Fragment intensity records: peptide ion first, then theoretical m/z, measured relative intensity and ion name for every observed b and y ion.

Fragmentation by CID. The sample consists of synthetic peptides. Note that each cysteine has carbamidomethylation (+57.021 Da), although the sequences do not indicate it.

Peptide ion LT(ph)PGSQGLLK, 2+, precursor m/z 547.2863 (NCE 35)
260.197 2 y(2)
295.105 39 b(2)
400.237 46 y(8)++
430.302 3 y(4)
490.744 11 y(9)++
558.361 1 y(5)
645.393 2 y(6)
702.414 1 y(7)
799.467 100 y(8)
947.460 1 b(9)

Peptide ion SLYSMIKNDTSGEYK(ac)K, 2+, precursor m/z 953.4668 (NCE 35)
317.218 17 y(2)
364.187 10 b(3)
451.219 6 b(4)
469.244 2 b(8)++
480.282 25 y(3)
485.230 3 y(8)++
526.758 2 b(9)++
542.251 2 y(9)++
582.259 13 b(5)
606.299 8 y(10)++
609.324 5 y(4)
620.798 2 b(11)++
649.308 3 b(12)++
662.841 7 y(11)++
666.346 19 y(5)
695.343 19 b(6)
713.830 61 b(13)++
728.361 7 y(12)++
753.378 21 y(6)
771.877 23 y(13)++
795.361 3 b(14)++
823.438 6 b(7)
853.409 57 y(14)++
854.425 66 y(7)
880.414 8 b(15)++
909.951 12 y(15)++
937.481 22 b(8)
969.452 24 y(8)
1052.508 34 b(9)
1083.495 100 y(9)
1153.556 6 b(10)
1211.590 90 y(10)
1240.588 9 b(11)
1297.609 3 b(12)
1324.674 39 y(11)
1426.652 13 b(13)
1455.715 7 y(12)
1542.747 12 y(13)
1589.715 11 b(14)
1705.810 4 y(14)
1759.821 8 b(15)

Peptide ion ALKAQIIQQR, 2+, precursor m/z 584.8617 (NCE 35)
175.119 3 y(1)
185.128 1 b(2)
256.663 1 b(5)++
303.178 8 y(2)
313.223 7 b(3)
329.206 1 y(5)++
384.261 26 b(4)
393.235 2 y(6)++
428.754 1 y(7)++
431.236 24 y(3)
492.801 100 y(8)++
512.319 13 b(5)
544.320 35 y(4)
549.343 10 y(9)++
625.403 16 b(6)
657.404 27 y(5)
738.487 15 b(7)
785.463 60 y(6)
856.500 84 y(7)
866.546 6 b(8)
984.595 8 y(8)
994.604 6 b(9)

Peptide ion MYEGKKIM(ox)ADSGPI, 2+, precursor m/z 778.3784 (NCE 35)
229.155 30 y(2)
286.176 12 y(3)
295.111 23 b(2)
373.208 36 y(4)
424.154 18 b(3)
425.728 2 b(7)++
481.175 6 b(4)
488.235 12 y(5)
534.764 9 b(9)++
538.294 3 y(10)++
559.272 23 y(6)
566.805 24 y(11)++
592.278 50 b(10)++
609.270 18 b(5)
631.326 38 y(12)++
635.794 13 b(11)++
664.305 20 b(12)++
706.308 30 y(7)
712.858 60 y(13)++
737.365 66 b(6)
819.392 11 y(8)
850.449 52 b(7)
947.487 44 y(9)
997.485 29 b(8)
1068.522 44 b(9)
1075.582 5 y(10)
1132.603 47 y(11)
1183.549 100 b(10)
1261.646 10 y(12)
1270.581 12 b(11)
1327.602 49 b(12)
1424.655 5 b(13)

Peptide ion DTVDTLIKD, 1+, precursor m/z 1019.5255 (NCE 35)
316.150 4 b(3)
375.224 13 y(3)
431.177 10 b(4)
488.308 13 y(4)
532.225 20 b(5)
589.356 39 y(5)
645.309 100 b(6)
704.383 17 y(6)
758.393 99 b(7)
803.451 9 y(7)
886.488 14 b(8)
904.499 66 y(8)

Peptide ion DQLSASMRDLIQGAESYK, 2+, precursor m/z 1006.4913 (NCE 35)
310.176 2 y(2)
357.177 2 b(3)
397.208 13 y(3)
444.209 2 b(4)
515.246 1 b(5)
526.251 9 y(4)
559.269 2 b(10)++
562.285 2 y(10)++
597.288 6 y(5)
602.278 3 b(6)
615.811 2 b(11)++
640.336 6 y(11)++
654.309 22 y(6)
679.840 3 b(12)++
705.856 4 y(12)++
708.351 5 b(13)++
733.319 1 b(7)
743.870 6 b(14)++
749.372 16 y(13)++
782.368 13 y(7)
784.891 4 y(14)++
808.391 4 b(15)++
828.406 11 y(15)++
851.907 2 b(16)++
884.949 9 y(16)++
889.420 16 b(8)
895.452 9 y(8)
933.439 24 b(17)++
948.978 100 y(17)++
1117.531 13 b(10)
1123.563 5 y(10)
1230.615 34 b(11)
1279.664 3 y(11)
1358.673 24 b(12)
1410.705 3 y(12)
1415.695 5 b(13)
1486.732 13 b(14)
1497.737 4 y(13)
1568.774 3 y(14)
1615.774 18 b(15)
1655.806 4 y(15)
1702.807 5 b(16)
1865.870 3 b(17)

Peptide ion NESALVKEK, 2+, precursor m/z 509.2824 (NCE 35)
147.113 1 y(1)
244.093 28 b(2)
276.155 8 y(2)
308.705 3 y(5)++
331.125 7 b(3)
344.224 3 y(6)++
371.708 3 b(7)++
387.740 8 y(7)++
402.162 3 b(4)
404.250 17 y(3)
436.230 5 b(8)++
452.261 36 y(8)++
503.319 19 y(4)
515.246 7 b(5)
614.314 8 b(6)
616.403 27 y(5)
687.440 27 y(6)
742.409 3 b(7)
774.472 100 y(7)
871.452 12 b(8)
903.515 3 y(8)